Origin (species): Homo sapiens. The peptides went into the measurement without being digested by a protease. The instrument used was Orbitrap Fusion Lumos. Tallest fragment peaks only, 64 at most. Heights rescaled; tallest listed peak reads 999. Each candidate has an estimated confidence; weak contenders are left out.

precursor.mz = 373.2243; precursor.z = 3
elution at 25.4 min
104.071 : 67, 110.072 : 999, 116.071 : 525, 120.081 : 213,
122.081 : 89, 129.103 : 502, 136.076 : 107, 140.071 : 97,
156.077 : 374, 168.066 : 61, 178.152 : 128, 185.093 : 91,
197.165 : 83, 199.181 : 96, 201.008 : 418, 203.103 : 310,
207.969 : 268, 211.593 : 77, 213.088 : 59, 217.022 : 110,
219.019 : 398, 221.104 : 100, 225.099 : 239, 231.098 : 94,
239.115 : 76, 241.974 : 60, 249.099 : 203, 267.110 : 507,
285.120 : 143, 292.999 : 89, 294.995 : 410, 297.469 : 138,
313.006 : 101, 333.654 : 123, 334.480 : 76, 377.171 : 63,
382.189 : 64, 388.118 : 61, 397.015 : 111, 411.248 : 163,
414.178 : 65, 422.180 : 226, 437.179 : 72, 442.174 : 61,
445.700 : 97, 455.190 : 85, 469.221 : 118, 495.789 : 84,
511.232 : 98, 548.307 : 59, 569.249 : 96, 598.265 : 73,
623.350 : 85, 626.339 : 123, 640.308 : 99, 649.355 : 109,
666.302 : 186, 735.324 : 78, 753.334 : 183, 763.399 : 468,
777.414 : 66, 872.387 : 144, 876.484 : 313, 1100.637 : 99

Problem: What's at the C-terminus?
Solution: V (valine).

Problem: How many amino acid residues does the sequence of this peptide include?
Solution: Its length is 9 residues.

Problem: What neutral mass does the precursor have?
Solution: In daltons, 1116.651, from (m/z − 1.00728) × 3.

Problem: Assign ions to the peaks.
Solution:
ion	m/z
y3	411.248
y4	548.307
y5	649.355
y6	763.399
y7	876.484
Imm-H	110.072

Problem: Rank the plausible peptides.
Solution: KLLNTHHRV
P(correct): 99%
Alternative assignments: none
Probable co-eluting peptide: TEHSPFHEH/3 at m/z 374.17, with y1 156.077, b2 231.098, y2 285.120, y3 422.180, b4 455.190, y4 569.249, y5 666.302, y6 753.334